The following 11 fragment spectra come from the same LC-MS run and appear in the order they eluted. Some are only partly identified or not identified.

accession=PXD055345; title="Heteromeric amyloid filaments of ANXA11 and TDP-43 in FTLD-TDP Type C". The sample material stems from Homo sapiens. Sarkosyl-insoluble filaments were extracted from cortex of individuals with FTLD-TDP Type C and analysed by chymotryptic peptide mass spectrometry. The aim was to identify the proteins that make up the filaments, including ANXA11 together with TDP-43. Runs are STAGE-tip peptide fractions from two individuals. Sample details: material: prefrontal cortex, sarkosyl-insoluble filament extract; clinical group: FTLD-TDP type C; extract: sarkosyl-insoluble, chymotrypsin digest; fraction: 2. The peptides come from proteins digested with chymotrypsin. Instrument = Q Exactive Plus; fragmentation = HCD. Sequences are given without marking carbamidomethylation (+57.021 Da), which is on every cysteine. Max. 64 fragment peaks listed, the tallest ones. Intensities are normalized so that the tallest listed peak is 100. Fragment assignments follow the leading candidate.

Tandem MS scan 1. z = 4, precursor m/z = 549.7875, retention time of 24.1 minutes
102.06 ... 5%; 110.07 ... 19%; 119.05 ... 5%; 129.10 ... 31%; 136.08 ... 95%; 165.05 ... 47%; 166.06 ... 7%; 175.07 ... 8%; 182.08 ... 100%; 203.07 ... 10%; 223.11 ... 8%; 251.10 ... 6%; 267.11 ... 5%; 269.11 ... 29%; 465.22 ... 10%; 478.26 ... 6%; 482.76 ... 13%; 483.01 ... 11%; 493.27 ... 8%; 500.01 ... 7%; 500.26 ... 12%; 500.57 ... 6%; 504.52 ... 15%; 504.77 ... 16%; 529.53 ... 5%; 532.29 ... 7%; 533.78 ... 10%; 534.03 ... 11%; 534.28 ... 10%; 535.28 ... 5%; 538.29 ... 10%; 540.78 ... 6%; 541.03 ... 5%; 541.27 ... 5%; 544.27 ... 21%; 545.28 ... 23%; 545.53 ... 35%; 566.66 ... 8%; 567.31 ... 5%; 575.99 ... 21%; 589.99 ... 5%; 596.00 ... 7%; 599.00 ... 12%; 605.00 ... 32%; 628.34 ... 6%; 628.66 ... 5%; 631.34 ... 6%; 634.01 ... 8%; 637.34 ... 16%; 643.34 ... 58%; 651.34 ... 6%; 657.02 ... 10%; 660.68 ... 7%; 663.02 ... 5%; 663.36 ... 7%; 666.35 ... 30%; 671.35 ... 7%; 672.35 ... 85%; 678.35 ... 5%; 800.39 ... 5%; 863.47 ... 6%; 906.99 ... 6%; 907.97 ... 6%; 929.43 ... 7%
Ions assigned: 182.08 = y1+ +Y, 269.11 = y2+ +S, 671.35 = b5+, 800.39 = b6+ +E, 929.43 = b7+ +E, 465.22 = b7++, 863.47 = b14++, 575.99 = b14+++, 906.99 = b15++ +S, 605.00 = b15+++, 643.34 = b16+++ +D, 672.35 = b17+++ +S, 251.10 = y2-H2O+, 545.28 = precursor-H2O++++, 545.53 = precursor-NH3++++, 175.07 = int SD-CO, 203.07 = int SD, 102.06 = immonium E, 136.08 = immonium Y
Possible sequences:
  RKQEEEEIKRSKALSDSY (confidence 90%)

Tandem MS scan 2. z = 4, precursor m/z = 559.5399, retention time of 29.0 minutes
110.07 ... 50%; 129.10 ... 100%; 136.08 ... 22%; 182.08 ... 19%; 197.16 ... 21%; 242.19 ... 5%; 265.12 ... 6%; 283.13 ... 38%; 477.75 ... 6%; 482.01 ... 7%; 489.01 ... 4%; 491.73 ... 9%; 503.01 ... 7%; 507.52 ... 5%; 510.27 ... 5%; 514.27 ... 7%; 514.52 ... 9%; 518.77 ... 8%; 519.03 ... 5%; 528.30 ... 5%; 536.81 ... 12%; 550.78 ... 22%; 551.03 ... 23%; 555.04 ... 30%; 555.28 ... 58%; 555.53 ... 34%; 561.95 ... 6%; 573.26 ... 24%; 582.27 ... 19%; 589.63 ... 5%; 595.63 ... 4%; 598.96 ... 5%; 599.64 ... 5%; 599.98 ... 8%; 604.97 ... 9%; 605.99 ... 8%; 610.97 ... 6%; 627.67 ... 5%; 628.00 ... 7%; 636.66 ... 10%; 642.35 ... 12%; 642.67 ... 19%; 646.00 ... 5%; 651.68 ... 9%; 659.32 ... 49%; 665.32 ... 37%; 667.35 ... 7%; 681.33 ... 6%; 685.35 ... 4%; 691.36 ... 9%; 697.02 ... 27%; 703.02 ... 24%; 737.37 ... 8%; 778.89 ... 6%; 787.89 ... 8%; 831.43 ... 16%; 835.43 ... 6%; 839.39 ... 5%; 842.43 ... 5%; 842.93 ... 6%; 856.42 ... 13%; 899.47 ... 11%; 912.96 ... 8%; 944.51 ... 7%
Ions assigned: 182.08 = y1+ +Y, 283.13 = y2+ +T, 582.27 = y9++, 839.39 = y14++, 665.32 = y17+++ +STK, 703.02 = y18+++ +I, 242.19 = b2+ +KI, 536.81 = b10++, 605.99 = b16+++, 651.68 = b17+++ +H, 685.35 = b18+++ +T, 265.12 = y2-H2O+, 573.26 = y9-H2O++, 528.30 = b10-NH3++, 899.47 = b16-H2O++, 555.04 = precursor-H2O++++, 555.28 = precursor-NH3++++, 110.07 = immonium H, 136.08 = immonium Y, 555.53 = precursor-NH3++++ M+1
Possible sequences:
  KISTKSVGRDEREDITHTY (confidence 90%)

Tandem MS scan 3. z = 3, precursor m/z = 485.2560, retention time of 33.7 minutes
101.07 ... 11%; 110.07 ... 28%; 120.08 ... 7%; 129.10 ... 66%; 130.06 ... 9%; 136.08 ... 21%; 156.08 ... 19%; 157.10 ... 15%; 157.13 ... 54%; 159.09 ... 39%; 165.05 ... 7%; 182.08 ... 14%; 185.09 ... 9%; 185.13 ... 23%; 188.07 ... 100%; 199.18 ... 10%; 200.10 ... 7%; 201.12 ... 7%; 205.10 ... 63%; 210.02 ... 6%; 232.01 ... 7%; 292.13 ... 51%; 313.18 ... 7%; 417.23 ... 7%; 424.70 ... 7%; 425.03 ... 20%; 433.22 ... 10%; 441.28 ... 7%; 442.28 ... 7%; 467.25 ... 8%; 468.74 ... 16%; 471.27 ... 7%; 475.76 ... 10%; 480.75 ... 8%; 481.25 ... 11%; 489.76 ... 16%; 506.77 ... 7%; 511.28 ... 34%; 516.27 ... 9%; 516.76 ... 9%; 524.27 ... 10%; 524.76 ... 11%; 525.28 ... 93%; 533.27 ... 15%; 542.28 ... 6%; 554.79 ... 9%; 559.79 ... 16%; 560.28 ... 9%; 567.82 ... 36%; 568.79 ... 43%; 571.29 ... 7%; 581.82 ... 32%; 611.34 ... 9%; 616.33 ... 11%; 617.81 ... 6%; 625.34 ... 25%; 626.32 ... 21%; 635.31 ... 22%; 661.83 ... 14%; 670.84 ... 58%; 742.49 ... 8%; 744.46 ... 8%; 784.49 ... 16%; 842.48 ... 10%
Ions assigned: 205.10 = y1+ +W, 292.13 = y2+ +S, 542.28 = y4+ +HL, 506.77 = y8++, 571.29 = y9++ +E, 635.31 = y10++ +Q, 670.84 = y11++ +A, 185.13 = b2+ +LA, 313.18 = b3+ +Q, 525.28 = b9++, 581.82 = b10++ +L, 625.34 = b11++ +S, 626.32 = y10-H2O++, 661.83 = y11-H2O++, 516.27 = b9-H2O++, 516.76 = b9-NH3++, 616.33 = b11-H2O++, 157.13 = a2+, 200.10 = int AQ, 201.12 = int LS, 471.27 = int EKRG, 101.07 = immonium Q, 110.07 = immonium H, 159.09 = immonium W
Possible sequences:
  LAQEKRGEHLSW (confidence 99%)

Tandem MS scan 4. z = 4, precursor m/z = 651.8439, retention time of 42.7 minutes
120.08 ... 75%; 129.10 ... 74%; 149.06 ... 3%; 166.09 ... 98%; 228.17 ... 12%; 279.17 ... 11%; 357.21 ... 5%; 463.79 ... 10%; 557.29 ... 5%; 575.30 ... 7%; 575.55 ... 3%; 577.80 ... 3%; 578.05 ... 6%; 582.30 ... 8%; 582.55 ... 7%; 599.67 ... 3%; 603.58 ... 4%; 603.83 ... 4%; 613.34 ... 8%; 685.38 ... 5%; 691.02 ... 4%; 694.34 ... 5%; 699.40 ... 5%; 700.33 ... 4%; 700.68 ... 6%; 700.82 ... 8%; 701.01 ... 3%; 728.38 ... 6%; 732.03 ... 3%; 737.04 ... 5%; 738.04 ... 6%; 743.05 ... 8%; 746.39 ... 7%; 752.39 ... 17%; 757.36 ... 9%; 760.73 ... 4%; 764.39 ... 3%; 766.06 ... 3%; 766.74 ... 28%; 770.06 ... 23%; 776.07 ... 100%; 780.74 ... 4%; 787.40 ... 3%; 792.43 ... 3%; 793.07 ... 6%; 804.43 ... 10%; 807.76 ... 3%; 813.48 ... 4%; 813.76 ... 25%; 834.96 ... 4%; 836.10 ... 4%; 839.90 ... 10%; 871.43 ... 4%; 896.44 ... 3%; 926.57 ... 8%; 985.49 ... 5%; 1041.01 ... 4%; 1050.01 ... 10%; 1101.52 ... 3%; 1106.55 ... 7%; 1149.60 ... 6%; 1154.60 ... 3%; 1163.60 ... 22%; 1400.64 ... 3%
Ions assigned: 166.09 = y1+ +F, 279.17 = y2+ +I, 1149.60 = y10+, 575.30 = y10++, 839.90 = y15++, 896.44 = y16++ +L, 793.07 = y21+++, 228.17 = b2+ +VK, 357.21 = b3+ +E, 557.29 = b5+ +AE, 685.38 = b6+ +K, 813.48 = b7+ +K, 926.57 = b8+ +L, 463.79 = b8++, 613.34 = b11++ +PSD, 728.38 = b13++ +TE, 792.43 = b14++ +K, 752.39 = b20+++, 1163.60 = b21++ +A, 776.07 = b21+++, 813.76 = b22+++ +I, 1154.60 = b21-H2O++, 120.08 = immonium F
Possible sequences:
  VKEAEKKLPSDTEKEDRSPSAIF (confidence 98%)

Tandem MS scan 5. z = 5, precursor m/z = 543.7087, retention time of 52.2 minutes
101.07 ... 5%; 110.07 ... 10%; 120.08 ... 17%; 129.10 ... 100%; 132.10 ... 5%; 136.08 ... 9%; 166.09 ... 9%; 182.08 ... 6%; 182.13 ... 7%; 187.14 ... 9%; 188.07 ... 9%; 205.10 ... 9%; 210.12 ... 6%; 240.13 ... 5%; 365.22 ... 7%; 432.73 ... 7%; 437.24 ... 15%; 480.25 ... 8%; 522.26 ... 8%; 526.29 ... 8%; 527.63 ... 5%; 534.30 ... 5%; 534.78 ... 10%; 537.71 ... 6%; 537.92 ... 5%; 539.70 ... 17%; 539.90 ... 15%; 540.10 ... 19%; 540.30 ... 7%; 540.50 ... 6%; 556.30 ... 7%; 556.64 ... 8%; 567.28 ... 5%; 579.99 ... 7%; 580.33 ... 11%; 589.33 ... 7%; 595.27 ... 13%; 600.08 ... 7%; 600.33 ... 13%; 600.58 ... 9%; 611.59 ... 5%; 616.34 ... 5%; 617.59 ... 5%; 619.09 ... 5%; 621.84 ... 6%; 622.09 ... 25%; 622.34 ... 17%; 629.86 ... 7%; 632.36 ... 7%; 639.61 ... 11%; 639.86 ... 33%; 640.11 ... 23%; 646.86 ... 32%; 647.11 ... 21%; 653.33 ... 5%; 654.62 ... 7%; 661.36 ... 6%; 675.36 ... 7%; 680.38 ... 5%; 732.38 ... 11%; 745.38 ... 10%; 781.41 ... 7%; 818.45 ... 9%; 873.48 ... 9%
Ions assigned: no ion series assigned
Possible sequences: unassigned

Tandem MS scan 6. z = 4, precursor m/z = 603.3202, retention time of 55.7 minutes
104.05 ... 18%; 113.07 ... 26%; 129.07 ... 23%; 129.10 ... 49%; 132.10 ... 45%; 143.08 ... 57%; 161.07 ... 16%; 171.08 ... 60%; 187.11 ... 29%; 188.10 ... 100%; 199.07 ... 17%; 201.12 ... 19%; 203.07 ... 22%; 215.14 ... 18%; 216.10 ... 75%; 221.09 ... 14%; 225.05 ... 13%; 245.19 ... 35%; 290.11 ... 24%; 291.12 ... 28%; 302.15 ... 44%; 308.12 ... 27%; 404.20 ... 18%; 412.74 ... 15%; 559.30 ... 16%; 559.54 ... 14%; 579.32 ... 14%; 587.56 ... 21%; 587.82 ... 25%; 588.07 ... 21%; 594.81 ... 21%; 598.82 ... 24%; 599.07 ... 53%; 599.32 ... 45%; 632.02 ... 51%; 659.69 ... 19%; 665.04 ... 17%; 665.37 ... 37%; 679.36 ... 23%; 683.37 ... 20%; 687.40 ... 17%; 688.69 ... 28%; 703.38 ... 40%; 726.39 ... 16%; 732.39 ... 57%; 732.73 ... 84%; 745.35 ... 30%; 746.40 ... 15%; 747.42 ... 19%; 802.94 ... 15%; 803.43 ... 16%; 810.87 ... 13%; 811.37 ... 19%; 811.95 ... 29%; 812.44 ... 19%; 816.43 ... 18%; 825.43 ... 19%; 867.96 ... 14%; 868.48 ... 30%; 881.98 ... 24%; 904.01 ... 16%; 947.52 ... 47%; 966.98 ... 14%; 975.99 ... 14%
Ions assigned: 132.10 = y1+ +L, 245.19 = y2+ +I, 687.40 = y6+, 412.74 = y7++ +H, 683.37 = y12++, 747.42 = y13++ +K, 811.95 = y14++ +E, 868.48 = y15++ +I, 904.01 = y16++ +A, 947.52 = y17++ +S, 632.02 = y17+++, 665.04 = y18+++ +V, 703.38 = y19+++ +D, 732.39 = y20+++ +S, 216.10 = b2+ +NT, 802.94 = y14-H2O++, 803.43 = y14-NH3++, 199.07 = b2-NH3+, 188.10 = a2+, 598.82 = precursor-H2O++++, 599.07 = precursor-NH3++++, 187.11 = int VS, 203.07 = int SD, 599.32 = precursor-NH3++++ M+1, 665.37 = y18+++ M+1, 732.73 = y20+++ M+1
Possible sequences:
  NTSDVSAIEKNKEGLHNAKEIL (confidence 99%)

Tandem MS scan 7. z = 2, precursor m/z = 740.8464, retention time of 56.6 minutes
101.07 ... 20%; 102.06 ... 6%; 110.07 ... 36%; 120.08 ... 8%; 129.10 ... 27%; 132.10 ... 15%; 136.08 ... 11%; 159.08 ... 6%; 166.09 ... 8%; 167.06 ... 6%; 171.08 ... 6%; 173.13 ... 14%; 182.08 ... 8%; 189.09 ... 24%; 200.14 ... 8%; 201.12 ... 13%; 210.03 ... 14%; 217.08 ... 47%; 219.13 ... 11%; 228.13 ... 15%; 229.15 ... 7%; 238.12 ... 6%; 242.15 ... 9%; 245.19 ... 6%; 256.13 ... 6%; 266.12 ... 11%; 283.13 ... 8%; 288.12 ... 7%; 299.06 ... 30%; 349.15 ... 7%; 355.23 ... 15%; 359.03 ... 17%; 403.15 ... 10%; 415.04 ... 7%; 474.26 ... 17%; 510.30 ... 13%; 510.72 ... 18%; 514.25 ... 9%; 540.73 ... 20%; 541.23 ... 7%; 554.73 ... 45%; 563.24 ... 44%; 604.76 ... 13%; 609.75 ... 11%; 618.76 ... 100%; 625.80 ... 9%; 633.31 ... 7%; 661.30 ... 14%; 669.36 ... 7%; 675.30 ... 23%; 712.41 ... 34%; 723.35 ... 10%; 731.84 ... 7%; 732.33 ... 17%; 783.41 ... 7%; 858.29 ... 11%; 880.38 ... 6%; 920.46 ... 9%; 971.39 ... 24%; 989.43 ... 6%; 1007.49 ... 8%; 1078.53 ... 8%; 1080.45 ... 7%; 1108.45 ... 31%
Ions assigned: 132.10 = y1+ +L, 245.19 = y2+ +I, 510.30 = y4+ +HQ, 783.41 = y6+ +CI, 1078.53 = y9+ +ASH, 217.08 = b2+ +SE, 288.12 = b3+ +A, 403.15 = b4+ +D, 971.39 = b9+, 1108.45 = b10+ +H, 554.73 = b10++, 618.76 = b11++ +Q, 675.30 = b12++ +I, 355.23 = y3-H2O+, 609.75 = b11-H2O++, 189.09 = a2+, 1080.45 = a10+, 731.84 = precursor-H2O++, 732.33 = precursor-NH3++, 159.08 = int AS, 242.15 = int QI, 266.12 = int HQ, 101.07 = immonium Q, 102.06 = immonium E, 110.07 = immonium H
Possible sequences:
  SEADASHCIHQIL (confidence 99%)

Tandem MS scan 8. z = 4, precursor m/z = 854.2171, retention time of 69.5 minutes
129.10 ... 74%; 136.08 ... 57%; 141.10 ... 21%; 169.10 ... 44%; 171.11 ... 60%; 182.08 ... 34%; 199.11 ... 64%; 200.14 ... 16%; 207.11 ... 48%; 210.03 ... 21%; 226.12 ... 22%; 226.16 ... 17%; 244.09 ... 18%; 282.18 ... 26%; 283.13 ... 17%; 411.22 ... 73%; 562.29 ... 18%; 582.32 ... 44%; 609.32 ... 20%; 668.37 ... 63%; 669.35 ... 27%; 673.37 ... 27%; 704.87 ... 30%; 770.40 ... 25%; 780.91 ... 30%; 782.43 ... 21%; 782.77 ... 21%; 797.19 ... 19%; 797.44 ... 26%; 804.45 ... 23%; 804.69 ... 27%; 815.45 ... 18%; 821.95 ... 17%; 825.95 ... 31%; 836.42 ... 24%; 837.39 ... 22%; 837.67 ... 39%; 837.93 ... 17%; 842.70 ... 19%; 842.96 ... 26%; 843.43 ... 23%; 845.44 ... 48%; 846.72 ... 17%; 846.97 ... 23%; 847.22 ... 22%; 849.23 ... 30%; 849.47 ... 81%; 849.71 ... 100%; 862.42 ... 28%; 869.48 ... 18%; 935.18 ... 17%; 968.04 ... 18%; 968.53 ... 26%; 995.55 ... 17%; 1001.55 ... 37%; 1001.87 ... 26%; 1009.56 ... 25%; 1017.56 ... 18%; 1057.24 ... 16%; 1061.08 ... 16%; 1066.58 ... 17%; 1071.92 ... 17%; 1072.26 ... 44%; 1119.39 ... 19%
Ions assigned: no ion series assigned
Possible sequences: unassigned

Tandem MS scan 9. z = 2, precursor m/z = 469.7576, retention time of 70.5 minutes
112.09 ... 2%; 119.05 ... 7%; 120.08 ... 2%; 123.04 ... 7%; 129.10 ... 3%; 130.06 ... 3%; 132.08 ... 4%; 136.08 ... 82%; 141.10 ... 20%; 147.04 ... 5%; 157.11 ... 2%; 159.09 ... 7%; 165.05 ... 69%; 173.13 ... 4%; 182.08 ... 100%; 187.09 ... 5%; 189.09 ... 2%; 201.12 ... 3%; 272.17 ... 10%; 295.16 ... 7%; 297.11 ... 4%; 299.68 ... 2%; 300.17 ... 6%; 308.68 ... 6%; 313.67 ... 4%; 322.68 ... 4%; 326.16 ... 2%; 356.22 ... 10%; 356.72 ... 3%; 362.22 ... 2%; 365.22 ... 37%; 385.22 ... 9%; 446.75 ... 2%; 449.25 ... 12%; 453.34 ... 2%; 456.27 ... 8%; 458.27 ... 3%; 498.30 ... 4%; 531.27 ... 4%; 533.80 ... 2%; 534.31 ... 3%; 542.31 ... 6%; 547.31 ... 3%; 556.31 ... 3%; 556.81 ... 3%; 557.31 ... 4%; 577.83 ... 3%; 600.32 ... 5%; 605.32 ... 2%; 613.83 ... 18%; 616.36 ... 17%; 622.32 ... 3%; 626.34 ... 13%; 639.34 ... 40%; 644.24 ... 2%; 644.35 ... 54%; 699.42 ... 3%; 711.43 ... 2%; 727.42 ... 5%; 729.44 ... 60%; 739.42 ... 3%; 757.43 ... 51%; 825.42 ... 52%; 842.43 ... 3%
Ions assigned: 182.08 = y1+ +Y, 295.16 = y2+ +L, 639.34 = y5+ +RTS, 825.42 = y6+ +W, 300.17 = b2+ +LW, 456.27 = b3+ +R, 557.31 = b4+ +T, 644.35 = b5+ +S, 322.68 = b5++, 757.43 = b6+ +L, 622.32 = y5-NH3+, 626.34 = b5-H2O+, 313.67 = b5-H2O++, 739.42 = b6-H2O+, 272.17 = a2+, 616.36 = a5+, 729.44 = a6+, 173.13 = int SL-CO, 189.09 = int TS, 201.12 = int SL, 458.27 = int RTSL, 531.27 = int WRTS, 112.09 = immonium R-NH3, 136.08 = immonium Y, 159.09 = immonium W
Possible sequences:
  LWRTSLY (confidence 95%)

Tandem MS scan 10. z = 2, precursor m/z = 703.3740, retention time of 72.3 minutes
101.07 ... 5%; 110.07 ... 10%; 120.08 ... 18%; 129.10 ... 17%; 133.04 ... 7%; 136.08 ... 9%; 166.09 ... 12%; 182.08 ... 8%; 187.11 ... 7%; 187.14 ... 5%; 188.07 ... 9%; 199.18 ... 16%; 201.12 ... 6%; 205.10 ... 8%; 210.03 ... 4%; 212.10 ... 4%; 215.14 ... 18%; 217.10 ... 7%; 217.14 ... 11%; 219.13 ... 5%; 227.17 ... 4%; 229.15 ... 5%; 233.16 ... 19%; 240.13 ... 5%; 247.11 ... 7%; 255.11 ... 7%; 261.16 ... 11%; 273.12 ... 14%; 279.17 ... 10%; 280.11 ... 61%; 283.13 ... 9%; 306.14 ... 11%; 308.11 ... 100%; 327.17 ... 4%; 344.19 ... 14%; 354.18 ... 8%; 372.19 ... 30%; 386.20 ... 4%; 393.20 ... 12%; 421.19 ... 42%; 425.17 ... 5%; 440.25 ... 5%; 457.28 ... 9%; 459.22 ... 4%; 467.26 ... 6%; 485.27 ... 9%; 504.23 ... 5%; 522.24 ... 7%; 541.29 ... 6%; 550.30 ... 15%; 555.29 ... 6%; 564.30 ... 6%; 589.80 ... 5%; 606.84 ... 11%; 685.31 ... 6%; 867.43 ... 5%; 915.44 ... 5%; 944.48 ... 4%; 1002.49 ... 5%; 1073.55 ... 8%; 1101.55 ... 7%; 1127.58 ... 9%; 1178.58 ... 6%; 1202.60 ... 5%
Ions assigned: 166.09 = y1+ +F, 279.17 = y2+ +L, 261.16 = b2+ +IF, 1127.58 = b11+, 564.30 = b11++, 372.19 = b3-H2O+, 555.29 = b11-H2O++, 233.16 = a2+, 110.07 = immonium H, 120.08 = immonium F
Possible sequences:
  IFESHAKGGTVLF (confidence 90%)

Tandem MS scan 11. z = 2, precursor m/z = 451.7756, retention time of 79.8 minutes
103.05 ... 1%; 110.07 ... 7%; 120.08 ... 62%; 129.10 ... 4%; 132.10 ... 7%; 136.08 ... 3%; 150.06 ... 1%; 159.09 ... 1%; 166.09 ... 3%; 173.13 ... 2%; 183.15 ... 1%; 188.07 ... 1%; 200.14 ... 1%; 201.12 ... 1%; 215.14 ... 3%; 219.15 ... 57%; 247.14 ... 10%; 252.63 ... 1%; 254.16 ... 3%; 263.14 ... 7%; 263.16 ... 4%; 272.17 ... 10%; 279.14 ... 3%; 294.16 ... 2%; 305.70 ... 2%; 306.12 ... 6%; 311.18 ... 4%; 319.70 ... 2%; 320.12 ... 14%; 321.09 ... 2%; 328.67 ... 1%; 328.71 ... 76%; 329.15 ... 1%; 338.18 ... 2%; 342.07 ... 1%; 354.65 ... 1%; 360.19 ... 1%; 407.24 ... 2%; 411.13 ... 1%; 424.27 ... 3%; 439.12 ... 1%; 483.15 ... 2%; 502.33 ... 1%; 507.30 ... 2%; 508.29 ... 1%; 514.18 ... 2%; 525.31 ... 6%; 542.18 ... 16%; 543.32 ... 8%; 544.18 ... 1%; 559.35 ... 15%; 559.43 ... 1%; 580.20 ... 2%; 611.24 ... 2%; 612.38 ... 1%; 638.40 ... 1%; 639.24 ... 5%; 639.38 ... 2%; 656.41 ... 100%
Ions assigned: 132.10 = y1+ +L, 502.33 = y4+ +RLT, 559.35 = y5+ +G, 656.41 = y6+ +P, 328.71 = y6++, 247.14 = b2+ +FV, 215.14 = y2-H2O+, 638.40 = y6-H2O+, 639.38 = y6-NH3+, 319.70 = y6-H2O++, 219.15 = a2+, 311.18 = int PGR, 424.27 = int PGRL, 525.31 = int PGRLT, 120.08 = immonium F
Possible sequences:
  FVPGRLTL (confidence 90%)